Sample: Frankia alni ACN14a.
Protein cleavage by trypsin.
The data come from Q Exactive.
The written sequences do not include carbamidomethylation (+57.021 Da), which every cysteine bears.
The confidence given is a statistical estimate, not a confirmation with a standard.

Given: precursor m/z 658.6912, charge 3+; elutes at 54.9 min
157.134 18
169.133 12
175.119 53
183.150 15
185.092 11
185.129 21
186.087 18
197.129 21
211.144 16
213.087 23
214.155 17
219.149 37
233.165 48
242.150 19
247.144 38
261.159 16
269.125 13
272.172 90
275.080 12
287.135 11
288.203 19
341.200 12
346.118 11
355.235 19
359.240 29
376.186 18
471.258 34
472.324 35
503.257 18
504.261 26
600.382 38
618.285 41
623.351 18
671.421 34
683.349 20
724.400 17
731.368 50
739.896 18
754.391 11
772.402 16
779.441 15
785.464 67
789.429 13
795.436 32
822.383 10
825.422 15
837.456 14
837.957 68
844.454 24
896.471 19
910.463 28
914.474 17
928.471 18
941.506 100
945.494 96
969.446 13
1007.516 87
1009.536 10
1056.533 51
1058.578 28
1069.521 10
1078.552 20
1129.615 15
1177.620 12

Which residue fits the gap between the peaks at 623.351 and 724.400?
With a residue mass of 101.048, threonine (T) matches the gap of 101.049.

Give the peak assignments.
175.119 (y1); 186.087 (b2); 242.150 (internal-IAG); 269.125 (b3-H2O); 287.135 (b3); 288.203 (y2); 355.235 (internal-LIAG); 504.261 (y9 2+); 623.351 (y5); 724.400 (y6); 779.441 (b9-H2O); 795.436 (y7); 910.463 (y8); 1007.516 (y9); 1078.552 (y10); 1177.620 (y11)

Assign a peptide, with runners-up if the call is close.
GQTLIAGGVVAPDATSFTLR, high

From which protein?
THAP4-like heme-binding domain-containing protein (FRAAL3254, Q0RKQ7), residues 124 to 143.

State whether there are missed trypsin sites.
No missed sites.